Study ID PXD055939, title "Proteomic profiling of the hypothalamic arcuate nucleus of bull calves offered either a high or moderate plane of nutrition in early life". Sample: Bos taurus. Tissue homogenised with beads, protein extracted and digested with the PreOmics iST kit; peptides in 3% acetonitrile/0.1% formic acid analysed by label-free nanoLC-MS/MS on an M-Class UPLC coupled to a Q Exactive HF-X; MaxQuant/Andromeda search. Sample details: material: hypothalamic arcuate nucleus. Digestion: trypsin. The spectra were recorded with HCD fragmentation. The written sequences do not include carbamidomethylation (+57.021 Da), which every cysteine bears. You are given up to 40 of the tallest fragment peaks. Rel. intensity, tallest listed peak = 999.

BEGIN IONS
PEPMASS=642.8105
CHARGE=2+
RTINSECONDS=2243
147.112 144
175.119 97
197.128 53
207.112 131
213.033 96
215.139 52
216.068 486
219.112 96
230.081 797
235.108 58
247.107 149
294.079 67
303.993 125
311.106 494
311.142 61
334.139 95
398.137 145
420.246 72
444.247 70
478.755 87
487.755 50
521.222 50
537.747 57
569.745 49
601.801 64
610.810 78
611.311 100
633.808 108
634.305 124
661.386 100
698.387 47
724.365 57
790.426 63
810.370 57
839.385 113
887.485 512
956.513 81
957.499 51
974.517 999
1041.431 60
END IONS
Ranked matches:
#1 YM[Oxidation]SPEQLSSVK (confident)
Modified residues: oxidation on M2
Chemical formula: C55H89N13O20S
Theoretical neutral mass: 1283.6068 Da
Intensity explained: 57%
Cleavages seen: 6 of 10
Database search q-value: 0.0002
Annotation:
m/z 147.11: y1
m/z 247.11: b2-CH4SO
m/z 311.11: b2
m/z 334.14: b3-CH4SO
m/z 398.14: b3
m/z 420.25: y4
m/z 444.25: y8 2+
m/z 478.76: y9-H2O 2+
m/z 487.76: y9 2+
m/z 610.81: precursor-CH4SO 2+
m/z 611.31: precursor-CH4SO 2+ isotope
m/z 633.81: precursor-H2O 2+
m/z 634.31: precursor-NH3 2+
m/z 661.39: y6
m/z 790.43: y7
m/z 887.49: y8
m/z 956.51: y9-H2O
m/z 957.50: y9-NH3
m/z 974.52: y9